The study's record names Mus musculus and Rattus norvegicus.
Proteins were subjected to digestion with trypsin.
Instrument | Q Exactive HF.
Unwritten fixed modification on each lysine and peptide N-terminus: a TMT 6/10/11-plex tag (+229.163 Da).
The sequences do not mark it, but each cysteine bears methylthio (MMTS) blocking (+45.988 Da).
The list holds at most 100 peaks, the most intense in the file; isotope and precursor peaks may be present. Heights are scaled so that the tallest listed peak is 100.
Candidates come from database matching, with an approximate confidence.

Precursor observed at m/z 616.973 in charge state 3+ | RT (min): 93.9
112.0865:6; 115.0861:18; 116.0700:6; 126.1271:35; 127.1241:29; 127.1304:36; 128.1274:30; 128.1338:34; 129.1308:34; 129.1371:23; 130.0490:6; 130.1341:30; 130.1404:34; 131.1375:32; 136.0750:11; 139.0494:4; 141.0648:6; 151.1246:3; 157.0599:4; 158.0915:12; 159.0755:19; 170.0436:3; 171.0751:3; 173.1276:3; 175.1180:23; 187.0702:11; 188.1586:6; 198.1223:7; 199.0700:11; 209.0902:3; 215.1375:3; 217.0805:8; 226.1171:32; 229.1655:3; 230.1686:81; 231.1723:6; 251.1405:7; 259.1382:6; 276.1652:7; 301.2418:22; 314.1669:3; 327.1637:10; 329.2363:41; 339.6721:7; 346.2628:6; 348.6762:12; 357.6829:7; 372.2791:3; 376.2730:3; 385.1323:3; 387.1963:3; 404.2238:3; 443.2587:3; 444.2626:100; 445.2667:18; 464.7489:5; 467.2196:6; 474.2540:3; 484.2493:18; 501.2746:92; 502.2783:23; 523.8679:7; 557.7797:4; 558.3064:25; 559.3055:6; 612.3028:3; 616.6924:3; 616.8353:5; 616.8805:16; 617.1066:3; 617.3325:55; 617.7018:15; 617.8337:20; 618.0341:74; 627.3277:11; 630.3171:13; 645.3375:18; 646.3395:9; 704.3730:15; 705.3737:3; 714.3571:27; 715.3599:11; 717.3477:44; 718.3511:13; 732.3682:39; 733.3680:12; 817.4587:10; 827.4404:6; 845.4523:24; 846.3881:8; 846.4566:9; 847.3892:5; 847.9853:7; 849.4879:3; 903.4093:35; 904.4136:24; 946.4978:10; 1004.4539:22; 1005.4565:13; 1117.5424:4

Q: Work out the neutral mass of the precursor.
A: 1847.897 Da [(m/z − 1.00728) × 3].

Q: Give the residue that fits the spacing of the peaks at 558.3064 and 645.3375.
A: gap=87.0311; residue=serine (S); residue mass=87.0320

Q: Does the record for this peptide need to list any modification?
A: None.

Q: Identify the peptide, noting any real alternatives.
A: VDNSSLTGESEPQTR (secure, 99%)

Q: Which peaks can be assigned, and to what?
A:
R-17 immonium	112.0865
reporter ion	126.1271
reporter ion	127.1241
reporter ion	127.1304
reporter ion	128.1274
reporter ion	128.1338
reporter ion	129.1308
reporter ion	129.1371
reporter ion	130.1341
reporter ion	130.1404
reporter ion	131.1375
internal TG-18	141.0648
y(1)-17	158.0915
internal TG	159.0755
y(1)	175.1180
internal GE	187.0702
internal PQ-28	198.1223
internal ES-18	199.0700
internal LT	215.1375
internal ES	217.0805
internal PQ	226.1171
intact tag	230.1686
intact tag 13C	231.1723
y(4)^2+	251.1405
y(2)-17	259.1382
y(2)	276.1652
a(1)	301.2418
internal PQT	327.1637
b(1)	329.2363
y(3)-17	387.1963
y(3)	404.2238
b(2)	444.2626
b(2) 13C	445.2667
y(4)-17	484.2493
y(4)	501.2746
y(4) 13C	502.2783
b(3)	558.3064
b(3) 13C	559.3055
y(5)-18	612.3028
b(4)-18	627.3277
y(5)	630.3171
b(4)	645.3375
b(4) 13C	646.3395
a(5)	704.3730
a(5) 13C	705.3737
b(5)-18	714.3571
b(5)-18 13C	715.3599
y(6)	717.3477
y(6) 13C	718.3511
b(5)	732.3682
b(5) 13C	733.3680
a(6)	817.4587
b(6)-18	827.4404
b(6)	845.4523
y(7)	846.3881
b(6) 13C	846.4566
y(7) 13C	847.3892
y(8)	903.4093
y(8) 13C	904.4136
b(7)	946.4978
y(9)	1004.4539
y(9) 13C	1005.4565
y(10)	1117.5424